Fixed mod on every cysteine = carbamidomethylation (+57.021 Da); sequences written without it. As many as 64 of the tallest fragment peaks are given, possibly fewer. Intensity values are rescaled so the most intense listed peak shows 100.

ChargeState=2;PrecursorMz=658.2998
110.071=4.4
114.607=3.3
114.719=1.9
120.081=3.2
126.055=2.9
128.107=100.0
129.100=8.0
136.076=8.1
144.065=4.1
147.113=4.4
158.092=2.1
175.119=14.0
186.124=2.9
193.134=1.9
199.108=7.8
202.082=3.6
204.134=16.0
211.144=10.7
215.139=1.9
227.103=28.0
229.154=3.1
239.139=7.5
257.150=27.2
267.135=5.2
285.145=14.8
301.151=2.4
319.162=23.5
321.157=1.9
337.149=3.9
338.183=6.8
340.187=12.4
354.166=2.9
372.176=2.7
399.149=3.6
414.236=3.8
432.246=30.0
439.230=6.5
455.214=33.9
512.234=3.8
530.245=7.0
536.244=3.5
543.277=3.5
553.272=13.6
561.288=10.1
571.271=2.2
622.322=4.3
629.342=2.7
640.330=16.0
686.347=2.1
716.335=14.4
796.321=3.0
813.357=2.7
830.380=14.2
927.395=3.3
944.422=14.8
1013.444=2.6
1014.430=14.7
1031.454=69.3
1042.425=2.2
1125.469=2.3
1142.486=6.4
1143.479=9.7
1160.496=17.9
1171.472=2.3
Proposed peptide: [Acetyl]-LESNNYNTYR
ID confidence: favoured, 70%
Peak identities:
- a1, 128.107
- y8, 1031.454
- a2, 257.150
- y9, 1160.496
- y7, 944.422
- b2, 285.145
- y8-17, 1014.430
- y5, 716.335
- y6, 830.380
- y1, 175.119
- y4, 553.272
- y9-17, 1143.479
- Imm-Y, 136.076
- y2, 338.183
- y3, 439.230
- y9-18, 1142.486
- b2-18, 267.135
- internal SN, 202.082
- y4-17, 536.244
- y7-17, 927.395
- b3-18, 354.166
- b3, 372.176
- y6-17, 813.357
- y8-18, 1013.444
- y1-17, 158.092
- y2-17, 321.157

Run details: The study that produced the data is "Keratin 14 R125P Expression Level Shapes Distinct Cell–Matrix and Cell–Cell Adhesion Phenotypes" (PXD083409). Taxonomy: Homo sapiens. Sample conditions: material: integrin adhesion complexes from keratinocytes; time: 72 h culture; extract: DTBP-crosslinked integrin adhesion complex isolation, in-gel trypsin digestion. Proteins were digested with trypsin. For these measurements the instrument was Q Exactive HF.